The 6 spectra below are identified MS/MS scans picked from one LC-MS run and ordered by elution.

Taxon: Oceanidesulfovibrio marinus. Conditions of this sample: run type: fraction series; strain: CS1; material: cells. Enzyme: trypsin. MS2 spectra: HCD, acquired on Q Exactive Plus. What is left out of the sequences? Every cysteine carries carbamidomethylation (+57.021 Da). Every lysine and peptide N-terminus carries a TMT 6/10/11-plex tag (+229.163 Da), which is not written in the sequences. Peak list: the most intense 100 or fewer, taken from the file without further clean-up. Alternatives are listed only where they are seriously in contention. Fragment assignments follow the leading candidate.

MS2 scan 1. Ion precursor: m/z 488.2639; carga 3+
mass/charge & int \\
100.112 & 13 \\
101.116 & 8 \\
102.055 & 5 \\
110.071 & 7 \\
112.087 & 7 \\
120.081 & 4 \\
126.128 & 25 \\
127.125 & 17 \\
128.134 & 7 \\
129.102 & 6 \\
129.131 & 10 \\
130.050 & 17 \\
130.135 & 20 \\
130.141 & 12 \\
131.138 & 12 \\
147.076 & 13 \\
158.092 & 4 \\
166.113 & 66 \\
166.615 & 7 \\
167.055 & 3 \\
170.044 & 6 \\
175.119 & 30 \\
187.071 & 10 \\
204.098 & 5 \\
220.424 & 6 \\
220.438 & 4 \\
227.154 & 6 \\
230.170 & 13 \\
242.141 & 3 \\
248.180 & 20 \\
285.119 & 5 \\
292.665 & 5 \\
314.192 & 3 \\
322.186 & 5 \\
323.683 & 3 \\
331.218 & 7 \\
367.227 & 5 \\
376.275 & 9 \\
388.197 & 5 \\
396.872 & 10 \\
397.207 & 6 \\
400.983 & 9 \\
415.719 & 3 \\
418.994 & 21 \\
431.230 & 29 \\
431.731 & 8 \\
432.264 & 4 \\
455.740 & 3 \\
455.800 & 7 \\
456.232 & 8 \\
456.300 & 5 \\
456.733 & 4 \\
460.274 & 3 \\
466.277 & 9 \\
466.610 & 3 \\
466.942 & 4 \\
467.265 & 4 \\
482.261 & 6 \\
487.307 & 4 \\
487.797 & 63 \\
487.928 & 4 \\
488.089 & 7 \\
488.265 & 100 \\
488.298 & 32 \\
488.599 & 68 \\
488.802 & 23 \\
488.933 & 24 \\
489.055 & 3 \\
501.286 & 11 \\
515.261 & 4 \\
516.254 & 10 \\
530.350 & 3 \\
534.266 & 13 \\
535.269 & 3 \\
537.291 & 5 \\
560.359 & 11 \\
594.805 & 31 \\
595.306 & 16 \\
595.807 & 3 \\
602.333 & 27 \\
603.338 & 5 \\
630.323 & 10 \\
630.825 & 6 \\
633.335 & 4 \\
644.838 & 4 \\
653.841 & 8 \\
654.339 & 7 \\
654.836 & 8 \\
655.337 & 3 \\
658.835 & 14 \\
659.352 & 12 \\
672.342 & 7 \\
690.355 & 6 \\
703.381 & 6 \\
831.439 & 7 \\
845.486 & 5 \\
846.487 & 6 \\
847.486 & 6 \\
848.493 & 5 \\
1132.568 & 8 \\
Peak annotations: 175.119 y1, 331.218 y2, 166.113 y2^2, 431.230 y8^2, 602.333 b4, 703.381 b5, 831.439 b7, 1132.568 b10, 644.838 b11^2, 158.092 y1-NH3, 314.192 y2-NH3, 516.254 y4-NH3, 672.342 y6-NH3, 482.261 prec-H2O^3, 488.265 prec^3, 112.087 immonium R-NH3, 230.170 intact tag, 126.128 tag reporter, 127.125 tag reporter, 128.134 tag reporter, 129.131 tag reporter, 130.135 tag reporter, 130.141 tag reporter, 131.138 tag reporter, 166.615 y2^2 13C, 431.731 y8^2 13C, 488.599 prec^3 13C, 488.933 prec^3 13C2, 603.338 b4 13C
ID: GSLDTAGVSDRR [0.99]
Calculated monoisotopic mass: 1461.7739 Da
Mass error: -2.7 ppm

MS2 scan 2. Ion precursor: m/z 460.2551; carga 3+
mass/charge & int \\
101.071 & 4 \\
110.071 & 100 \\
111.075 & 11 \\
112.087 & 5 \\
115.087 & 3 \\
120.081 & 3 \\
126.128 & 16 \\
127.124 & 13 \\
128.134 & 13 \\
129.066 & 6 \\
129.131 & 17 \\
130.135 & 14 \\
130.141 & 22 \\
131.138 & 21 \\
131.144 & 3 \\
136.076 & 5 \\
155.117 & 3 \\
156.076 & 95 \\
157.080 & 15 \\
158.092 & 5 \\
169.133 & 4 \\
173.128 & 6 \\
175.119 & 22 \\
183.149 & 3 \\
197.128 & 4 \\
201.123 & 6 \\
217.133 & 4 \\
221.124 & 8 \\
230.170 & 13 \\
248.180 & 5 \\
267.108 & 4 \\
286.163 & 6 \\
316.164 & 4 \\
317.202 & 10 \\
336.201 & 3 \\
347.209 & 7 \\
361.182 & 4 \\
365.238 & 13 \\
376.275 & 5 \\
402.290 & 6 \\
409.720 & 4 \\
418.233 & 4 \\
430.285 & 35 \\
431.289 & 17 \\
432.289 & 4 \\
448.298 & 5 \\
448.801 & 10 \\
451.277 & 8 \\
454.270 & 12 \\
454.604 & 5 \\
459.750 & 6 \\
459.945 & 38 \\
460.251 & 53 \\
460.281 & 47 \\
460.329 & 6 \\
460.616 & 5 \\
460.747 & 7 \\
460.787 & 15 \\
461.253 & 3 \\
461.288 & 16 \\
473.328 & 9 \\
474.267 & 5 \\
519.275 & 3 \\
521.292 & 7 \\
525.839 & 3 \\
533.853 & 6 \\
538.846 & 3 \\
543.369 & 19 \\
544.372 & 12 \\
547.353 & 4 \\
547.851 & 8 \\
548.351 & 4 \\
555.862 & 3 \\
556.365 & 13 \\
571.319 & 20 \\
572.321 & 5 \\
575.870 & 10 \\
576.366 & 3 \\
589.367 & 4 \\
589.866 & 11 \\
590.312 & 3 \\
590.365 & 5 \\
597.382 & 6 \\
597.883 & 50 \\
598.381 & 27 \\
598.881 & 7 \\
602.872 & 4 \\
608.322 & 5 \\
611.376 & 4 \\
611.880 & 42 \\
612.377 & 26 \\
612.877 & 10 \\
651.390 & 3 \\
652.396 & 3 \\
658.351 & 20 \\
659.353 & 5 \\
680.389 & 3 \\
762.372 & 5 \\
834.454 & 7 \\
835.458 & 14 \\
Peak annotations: 175.119 y1, 361.182 y3, 474.267 y4, 571.319 y5, 286.163 y5^2, 658.351 y6, 521.292 b3, 608.322 b4, 158.092 y1-NH3, 590.312 b4-H2O, 112.087 immonium R-NH3, 136.076 immonium Y, 230.170 intact tag, 126.128 tag reporter, 127.124 tag reporter, 128.134 tag reporter, 129.131 tag reporter, 130.135 tag reporter, 130.141 tag reporter, 131.138 tag reporter, 131.144 tag reporter, 572.321 y5 13C, 659.353 y6 13C
ID: AGYSLSPLGER [0.90]
Calculated monoisotopic mass: 1377.7455 Da
Mass error: -1.5 ppm

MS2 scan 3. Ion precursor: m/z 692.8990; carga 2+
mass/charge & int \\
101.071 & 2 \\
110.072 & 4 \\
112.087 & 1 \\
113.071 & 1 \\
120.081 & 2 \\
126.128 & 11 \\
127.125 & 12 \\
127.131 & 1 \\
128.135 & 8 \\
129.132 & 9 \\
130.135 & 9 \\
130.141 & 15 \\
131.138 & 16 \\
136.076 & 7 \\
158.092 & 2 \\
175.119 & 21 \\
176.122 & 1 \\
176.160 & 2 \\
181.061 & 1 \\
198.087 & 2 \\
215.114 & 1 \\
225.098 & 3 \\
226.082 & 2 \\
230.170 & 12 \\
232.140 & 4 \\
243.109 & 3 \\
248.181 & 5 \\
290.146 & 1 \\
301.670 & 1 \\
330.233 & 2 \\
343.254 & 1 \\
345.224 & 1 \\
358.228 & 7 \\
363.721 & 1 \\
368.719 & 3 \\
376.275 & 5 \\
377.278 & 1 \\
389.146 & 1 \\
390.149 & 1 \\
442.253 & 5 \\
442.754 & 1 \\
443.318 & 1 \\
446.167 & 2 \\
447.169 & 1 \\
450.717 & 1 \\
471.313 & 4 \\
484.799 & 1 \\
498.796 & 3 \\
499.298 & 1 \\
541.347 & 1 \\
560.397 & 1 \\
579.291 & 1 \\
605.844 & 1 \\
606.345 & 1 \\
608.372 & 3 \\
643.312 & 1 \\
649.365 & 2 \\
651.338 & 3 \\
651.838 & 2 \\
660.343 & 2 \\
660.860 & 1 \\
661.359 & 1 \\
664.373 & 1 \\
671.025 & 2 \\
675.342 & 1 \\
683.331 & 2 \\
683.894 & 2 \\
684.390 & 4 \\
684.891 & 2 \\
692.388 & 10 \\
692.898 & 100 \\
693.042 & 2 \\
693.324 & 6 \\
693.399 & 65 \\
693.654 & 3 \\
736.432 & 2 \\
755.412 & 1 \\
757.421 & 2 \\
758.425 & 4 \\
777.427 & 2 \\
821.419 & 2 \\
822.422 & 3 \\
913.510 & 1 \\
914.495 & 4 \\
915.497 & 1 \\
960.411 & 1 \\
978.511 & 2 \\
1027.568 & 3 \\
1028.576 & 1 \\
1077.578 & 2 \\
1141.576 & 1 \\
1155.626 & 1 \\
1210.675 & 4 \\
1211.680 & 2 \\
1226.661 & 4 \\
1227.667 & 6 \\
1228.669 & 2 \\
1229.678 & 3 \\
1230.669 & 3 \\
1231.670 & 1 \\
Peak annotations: 175.119 y1, 290.146 y2, 649.365 y5, 777.427 y6, 1027.568 y8, 358.228 b1, 471.313 b2, 608.372 b3, 736.432 b4, 368.719 b4^2, 442.253 b5^2, 498.796 b6^2, 1210.675 b8, 605.844 b8^2, 158.092 y1-NH3, 330.233 a1, 443.318 a2, 683.894 prec-H2O^2, 684.390 prec-NH3^2, 692.898 prec^2, 101.071 immonium Q, 110.072 immonium H, 112.087 immonium R-NH3, 120.081 immonium F, 230.170 intact tag, 126.128 tag reporter, 127.125 tag reporter, 127.131 tag reporter, 128.135 tag reporter, 129.132 tag reporter, 130.135 tag reporter, 130.141 tag reporter, 131.138 tag reporter, 176.122 y1 13C, 442.754 b5^2 13C, 499.298 b6^2 13C, 606.345 b8^2 13C, 684.891 prec-NH3^2 13C, 693.399 prec^2 13C, 1028.576 y8 13C, 1211.680 b8 13C
ID: QLHQFLVDR [0.99]
Calculated monoisotopic mass: 1383.7826 Da
Mass error: +0.6 ppm

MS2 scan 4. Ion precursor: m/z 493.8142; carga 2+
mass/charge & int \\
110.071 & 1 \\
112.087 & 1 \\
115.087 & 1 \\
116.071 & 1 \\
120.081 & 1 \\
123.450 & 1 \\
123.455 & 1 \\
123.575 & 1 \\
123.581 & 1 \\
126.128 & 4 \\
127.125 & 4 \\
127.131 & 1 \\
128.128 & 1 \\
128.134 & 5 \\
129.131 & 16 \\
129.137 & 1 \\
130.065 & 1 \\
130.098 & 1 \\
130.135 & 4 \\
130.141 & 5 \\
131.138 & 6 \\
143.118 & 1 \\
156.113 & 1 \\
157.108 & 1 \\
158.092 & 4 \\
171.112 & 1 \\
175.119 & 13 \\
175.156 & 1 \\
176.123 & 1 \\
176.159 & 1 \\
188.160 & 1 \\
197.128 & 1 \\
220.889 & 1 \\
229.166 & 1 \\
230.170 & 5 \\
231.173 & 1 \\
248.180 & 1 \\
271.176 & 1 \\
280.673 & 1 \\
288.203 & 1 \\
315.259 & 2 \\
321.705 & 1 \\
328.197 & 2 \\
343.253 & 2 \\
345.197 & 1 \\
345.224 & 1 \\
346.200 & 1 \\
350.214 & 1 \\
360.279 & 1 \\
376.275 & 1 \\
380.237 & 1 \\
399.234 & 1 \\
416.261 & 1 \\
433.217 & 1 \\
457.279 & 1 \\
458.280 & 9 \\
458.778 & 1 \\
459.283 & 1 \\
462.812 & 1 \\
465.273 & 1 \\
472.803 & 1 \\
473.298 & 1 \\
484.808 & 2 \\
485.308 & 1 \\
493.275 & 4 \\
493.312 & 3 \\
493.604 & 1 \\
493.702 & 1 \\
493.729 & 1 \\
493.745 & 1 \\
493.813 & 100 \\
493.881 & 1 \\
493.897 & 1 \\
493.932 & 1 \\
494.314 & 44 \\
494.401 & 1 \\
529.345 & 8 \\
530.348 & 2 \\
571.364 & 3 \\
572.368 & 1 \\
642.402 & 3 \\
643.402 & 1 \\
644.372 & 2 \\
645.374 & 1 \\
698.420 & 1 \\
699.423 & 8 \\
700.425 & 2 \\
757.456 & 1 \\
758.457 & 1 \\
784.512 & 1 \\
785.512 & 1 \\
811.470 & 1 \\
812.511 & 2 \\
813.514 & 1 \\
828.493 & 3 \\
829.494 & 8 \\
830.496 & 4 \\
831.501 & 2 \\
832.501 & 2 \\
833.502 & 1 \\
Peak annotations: 175.119 y1, 288.203 y2, 345.224 y3, 416.261 y4, 529.345 y5, 644.372 y6, 343.253 b1, 458.280 b2, 571.364 b3, 642.402 b4, 699.423 b5, 812.511 b6, 157.108 y1-H2O, 158.092 y1-NH3, 271.176 y2-NH3, 328.197 y3-NH3, 399.234 y4-NH3, 315.259 a1, 784.512 a6, 484.808 prec-H2O^2, 493.813 prec^2, 143.118 internal GL-CO, 171.112 internal GL, 112.087 immonium R-NH3, 230.170 intact tag, 126.128 tag reporter, 127.125 tag reporter, 127.131 tag reporter, 128.128 tag reporter, 128.134 tag reporter, 129.131 tag reporter, 129.137 tag reporter, 130.135 tag reporter, 130.141 tag reporter, 131.138 tag reporter, 176.123 y1 13C, 231.173 intact tag 13C, 459.283 b2 13C, 485.308 prec-H2O^2 13C, 530.348 y5 13C, 572.368 b3 13C, 643.402 b4 13C, 645.374 y6 13C, 700.425 b5 13C, 785.512 a6 13C, 813.514 b6 13C
ID: IDLAGLR [0.99]
Calculated monoisotopic mass: 985.6123 Da
Mass error: +1.5 ppm

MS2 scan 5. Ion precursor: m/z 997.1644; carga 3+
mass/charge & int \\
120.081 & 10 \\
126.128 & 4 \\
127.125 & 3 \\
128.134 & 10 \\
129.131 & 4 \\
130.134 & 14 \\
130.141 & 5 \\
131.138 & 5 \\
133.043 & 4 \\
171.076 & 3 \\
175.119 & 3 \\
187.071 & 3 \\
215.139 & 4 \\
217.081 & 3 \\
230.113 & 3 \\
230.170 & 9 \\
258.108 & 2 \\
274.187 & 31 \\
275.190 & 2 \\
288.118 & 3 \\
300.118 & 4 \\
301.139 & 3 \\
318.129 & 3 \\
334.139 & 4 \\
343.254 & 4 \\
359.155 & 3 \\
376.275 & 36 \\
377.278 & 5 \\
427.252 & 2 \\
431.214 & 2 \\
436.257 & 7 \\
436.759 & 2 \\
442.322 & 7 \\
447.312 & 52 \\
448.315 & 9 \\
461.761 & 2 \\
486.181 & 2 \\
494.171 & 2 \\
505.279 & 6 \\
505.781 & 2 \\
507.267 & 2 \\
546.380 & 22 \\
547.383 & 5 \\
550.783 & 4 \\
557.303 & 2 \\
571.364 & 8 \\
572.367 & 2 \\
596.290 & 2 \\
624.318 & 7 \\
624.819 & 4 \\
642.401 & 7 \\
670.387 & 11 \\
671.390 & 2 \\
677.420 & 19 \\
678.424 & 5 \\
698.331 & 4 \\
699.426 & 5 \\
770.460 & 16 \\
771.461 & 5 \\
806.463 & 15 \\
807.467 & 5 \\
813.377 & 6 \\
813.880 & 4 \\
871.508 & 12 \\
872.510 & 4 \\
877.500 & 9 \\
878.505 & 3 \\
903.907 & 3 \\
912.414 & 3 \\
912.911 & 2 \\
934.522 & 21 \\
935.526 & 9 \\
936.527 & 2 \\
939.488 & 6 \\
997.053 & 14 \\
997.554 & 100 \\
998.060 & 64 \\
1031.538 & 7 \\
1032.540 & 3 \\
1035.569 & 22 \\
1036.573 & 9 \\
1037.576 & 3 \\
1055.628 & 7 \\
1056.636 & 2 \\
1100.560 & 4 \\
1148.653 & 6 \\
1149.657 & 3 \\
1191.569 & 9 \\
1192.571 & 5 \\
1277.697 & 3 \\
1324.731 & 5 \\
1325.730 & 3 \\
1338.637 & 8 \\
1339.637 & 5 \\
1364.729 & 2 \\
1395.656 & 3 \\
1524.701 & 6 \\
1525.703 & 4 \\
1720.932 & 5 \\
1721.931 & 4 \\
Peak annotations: 376.275 y1, 447.312 y2, 546.380 y3, 677.420 y4, 806.463 y5, 877.500 y6, 934.522 y7, 1035.569 y8, 1148.653 y9, 1277.697 y10, 1364.729 y11, 343.254 b1, 442.322 b2, 571.364 b3, 642.401 b4, 699.426 b5, 770.460 b6, 871.508 b7, 1031.538 b8, 1191.569 b9, 1338.637 b10, 1395.656 b11, 1524.701 b12, 187.071 internal GE, 215.139 internal IT, 217.081 internal SE, 230.113 internal GAT, 258.108 internal EAG, 288.118 internal GET, 300.118 internal ETS-H2O, 318.129 internal ETS, 334.139 internal FGE, 359.155 internal TGAE, 431.214 internal TSEI, 494.171 internal CFGE, 120.081 immonium F, 133.043 immonium C(cam), 230.170 intact tag, 126.128 tag reporter, 127.125 tag reporter, 128.134 tag reporter, 129.131 tag reporter, 130.134 tag reporter, 130.141 tag reporter, 131.138 tag reporter, 377.278 y1 13C, 448.315 y2 13C, 547.383 y3 13C, 572.367 b3 13C, 678.424 y4 13C, 771.461 b6 13C, 807.467 y5 13C, 872.510 b7 13C, 878.505 y6 13C, 935.526 y7 13C, 936.527 y7 13C2, 1032.540 b8 13C, 1036.573 y8 13C, 1037.576 y8 13C2, 1149.657 y9 13C, 1192.571 b9 13C, 1339.637 b10 13C, 1525.703 b12 13C
ID: LVEAGATCCFGETSEITGAEMVAK [0.99]
Calculated monoisotopic mass: 2988.4648 Da
Mass error: +2.2 ppm

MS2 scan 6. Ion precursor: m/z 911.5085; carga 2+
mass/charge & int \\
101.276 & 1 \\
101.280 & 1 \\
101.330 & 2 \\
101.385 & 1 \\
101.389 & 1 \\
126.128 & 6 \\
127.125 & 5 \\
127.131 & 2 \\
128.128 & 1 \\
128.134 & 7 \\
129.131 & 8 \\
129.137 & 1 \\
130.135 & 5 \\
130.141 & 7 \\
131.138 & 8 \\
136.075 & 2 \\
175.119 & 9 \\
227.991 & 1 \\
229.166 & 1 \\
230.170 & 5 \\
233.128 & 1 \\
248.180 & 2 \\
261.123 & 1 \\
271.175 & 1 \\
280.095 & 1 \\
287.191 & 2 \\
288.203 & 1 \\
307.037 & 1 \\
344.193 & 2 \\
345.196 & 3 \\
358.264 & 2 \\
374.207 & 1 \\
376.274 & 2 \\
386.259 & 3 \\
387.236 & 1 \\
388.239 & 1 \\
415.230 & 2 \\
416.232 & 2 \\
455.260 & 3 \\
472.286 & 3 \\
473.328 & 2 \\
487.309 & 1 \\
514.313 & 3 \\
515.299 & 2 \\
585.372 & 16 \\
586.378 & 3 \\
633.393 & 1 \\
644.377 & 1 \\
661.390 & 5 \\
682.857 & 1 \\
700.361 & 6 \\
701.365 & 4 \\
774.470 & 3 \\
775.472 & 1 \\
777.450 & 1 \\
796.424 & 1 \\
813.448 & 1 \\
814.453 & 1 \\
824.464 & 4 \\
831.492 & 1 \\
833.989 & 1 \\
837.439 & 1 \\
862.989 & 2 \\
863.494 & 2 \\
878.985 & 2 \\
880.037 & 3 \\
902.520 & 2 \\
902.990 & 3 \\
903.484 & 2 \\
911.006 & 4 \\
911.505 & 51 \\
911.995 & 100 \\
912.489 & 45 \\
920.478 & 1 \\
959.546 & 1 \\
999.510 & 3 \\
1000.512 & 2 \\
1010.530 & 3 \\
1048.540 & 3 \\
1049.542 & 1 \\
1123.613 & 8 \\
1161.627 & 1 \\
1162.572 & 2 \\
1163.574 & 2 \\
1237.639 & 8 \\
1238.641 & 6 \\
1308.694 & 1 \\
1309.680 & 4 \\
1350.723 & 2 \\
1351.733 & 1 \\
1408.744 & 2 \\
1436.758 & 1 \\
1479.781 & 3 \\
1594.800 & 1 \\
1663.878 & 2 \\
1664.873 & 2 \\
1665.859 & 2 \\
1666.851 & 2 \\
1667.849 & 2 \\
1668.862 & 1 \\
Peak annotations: 175.119 y1, 288.203 y2, 472.286 y4, 585.372 y5, 920.478 y8, 1048.540 y10, 1161.627 y11, 1308.694 y12, 1436.758 y13, 287.191 b1, 386.259 b2, 514.313 b3, 661.390 b4, 774.470 b5, 831.492 b6, 902.520 b7, 959.546 b8, 1237.639 b10, 1350.723 b11, 271.175 y2-NH3, 455.260 y4-NH3, 358.264 a2, 633.393 a4, 902.990 prec-NH3^2, 911.505 prec^2, 136.075 immonium Y, 230.170 intact tag, 126.128 tag reporter, 127.125 tag reporter, 127.131 tag reporter, 128.128 tag reporter, 128.134 tag reporter, 129.131 tag reporter, 129.137 tag reporter, 130.135 tag reporter, 130.141 tag reporter, 131.138 tag reporter, 586.378 y5 13C, 775.472 b5 13C, 903.484 prec-NH3^2 13C, 1049.542 y10 13C, 1351.733 b11 13C
ID: GVQFIGAGYDIPSIR [0.99]
Calculated monoisotopic mass: 1820.9988 Da
Mass error: +2.0 ppm
Looks chimeric with: DAVADLGEYPYLIR/2 at m/z 912.49, with 416.232 b2, 515.299 b3, 701.365 b5, 814.453 b6, 824.464 y6, 1000.512 b8, 1010.530 y8, 1123.613 y9, 1163.574 b9, 1238.641 y10, 1309.680 y11, 1408.744 y12, 1479.781 y13